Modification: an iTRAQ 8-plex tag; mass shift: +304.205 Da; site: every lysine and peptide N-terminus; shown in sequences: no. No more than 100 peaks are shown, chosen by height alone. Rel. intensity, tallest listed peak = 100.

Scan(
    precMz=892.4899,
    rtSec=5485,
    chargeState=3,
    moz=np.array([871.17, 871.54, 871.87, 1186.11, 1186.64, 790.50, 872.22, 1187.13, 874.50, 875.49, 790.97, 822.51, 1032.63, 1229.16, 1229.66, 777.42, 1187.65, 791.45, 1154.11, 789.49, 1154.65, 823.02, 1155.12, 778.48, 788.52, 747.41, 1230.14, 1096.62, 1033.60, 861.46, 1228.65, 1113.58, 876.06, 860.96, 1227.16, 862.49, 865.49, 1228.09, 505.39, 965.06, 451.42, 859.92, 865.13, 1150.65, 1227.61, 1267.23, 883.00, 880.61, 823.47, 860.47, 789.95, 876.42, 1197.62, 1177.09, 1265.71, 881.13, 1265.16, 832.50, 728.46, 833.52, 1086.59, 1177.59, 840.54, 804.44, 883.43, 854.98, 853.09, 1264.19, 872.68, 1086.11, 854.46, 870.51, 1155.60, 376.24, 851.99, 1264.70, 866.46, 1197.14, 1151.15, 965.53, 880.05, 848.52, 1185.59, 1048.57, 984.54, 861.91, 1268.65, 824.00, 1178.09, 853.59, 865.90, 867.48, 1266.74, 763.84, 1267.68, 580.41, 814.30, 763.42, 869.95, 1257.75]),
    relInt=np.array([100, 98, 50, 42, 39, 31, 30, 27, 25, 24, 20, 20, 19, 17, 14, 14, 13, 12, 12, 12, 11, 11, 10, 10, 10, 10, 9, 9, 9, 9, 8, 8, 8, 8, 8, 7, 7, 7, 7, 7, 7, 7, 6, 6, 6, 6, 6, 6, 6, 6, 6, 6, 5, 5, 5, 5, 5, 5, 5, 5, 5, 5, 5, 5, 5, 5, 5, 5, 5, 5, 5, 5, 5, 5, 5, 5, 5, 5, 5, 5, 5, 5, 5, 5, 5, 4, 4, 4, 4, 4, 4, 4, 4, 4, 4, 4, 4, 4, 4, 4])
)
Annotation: 376.24: b1; 451.42: y1; 505.39: b2; 580.41: y2; 747.41: b4; 790.50: b9^2+; 822.51: y8^2+; 871.17: y9-H2O^2+; 1032.63: b7; 1033.60: b7 isotope; 1096.62: y6; 1113.58: b14^2+
Peptide: AELEGLDKDQM[Oxidation]LQEK
Confidence: secure
Matched intensity: 21%
Precursor neutral mass: 2674.448 Da

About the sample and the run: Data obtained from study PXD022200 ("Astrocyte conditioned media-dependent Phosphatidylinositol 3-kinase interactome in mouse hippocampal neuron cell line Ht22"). The sample was taken from Mus musculus. Light formalin crosslinking, p85 PI3K immunoprecipitation, urea denaturation, TCEP/4-vinylpyridine, trypsin digest, iTRAQ 8plex, pooled; C18 pH 2 cleanup plus high-pH RP fractions; 260-min nano-LC C18, Orbitrap Fusion SPS-MS3 reporter quantification. Experimental condition: strain: Ht22; material: cells; extract: PI3K p85 immunoprecipitate; mixed channels: astrocyte conditioned media x3, cell-free media x3, blocking-peptide negative control. The peptides come from proteins digested with trypsin. Tandem mass spectra were obtained on Orbitrap Fusion by means of CID fragmentation. Low-resolution MS/MS; allow 0.5 m/z on fragment masses.